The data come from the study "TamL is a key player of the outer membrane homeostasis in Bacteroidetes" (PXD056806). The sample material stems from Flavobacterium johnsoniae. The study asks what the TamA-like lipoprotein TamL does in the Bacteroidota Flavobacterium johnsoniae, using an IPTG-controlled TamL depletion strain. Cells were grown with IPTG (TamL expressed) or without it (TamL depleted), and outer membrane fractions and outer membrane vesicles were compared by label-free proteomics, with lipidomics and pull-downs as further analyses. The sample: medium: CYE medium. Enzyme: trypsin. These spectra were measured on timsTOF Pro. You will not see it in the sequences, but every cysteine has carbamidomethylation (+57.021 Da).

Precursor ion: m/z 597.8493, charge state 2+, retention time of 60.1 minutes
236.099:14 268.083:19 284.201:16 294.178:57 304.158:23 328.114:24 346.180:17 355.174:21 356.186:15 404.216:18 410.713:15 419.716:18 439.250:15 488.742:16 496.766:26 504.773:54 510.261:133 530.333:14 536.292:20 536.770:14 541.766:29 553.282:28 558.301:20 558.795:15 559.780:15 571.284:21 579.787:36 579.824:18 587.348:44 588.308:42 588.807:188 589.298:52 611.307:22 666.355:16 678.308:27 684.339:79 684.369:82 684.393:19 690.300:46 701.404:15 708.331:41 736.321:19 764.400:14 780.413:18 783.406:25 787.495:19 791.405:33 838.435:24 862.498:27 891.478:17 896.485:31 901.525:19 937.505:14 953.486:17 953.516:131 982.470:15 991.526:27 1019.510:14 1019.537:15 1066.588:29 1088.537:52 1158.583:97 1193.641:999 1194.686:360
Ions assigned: 294.178 (y(2) +FK) | 684.339 (y(5) +FQD) | 783.406 (y(6) +V) | 896.485 (y(7) +I) | 953.516 (y(8) +G) | 1066.588 (y(9) +I) | 901.525 (b(8)) | 1194.686 (parent)
Plausible peptides:
1. KIGIVFQDFK - fairly confident, 90%
Chemical formula: C58H91N13O14; Calculated monoisotopic mass: 1193.6808 Da; Bond coverage: 6 of 9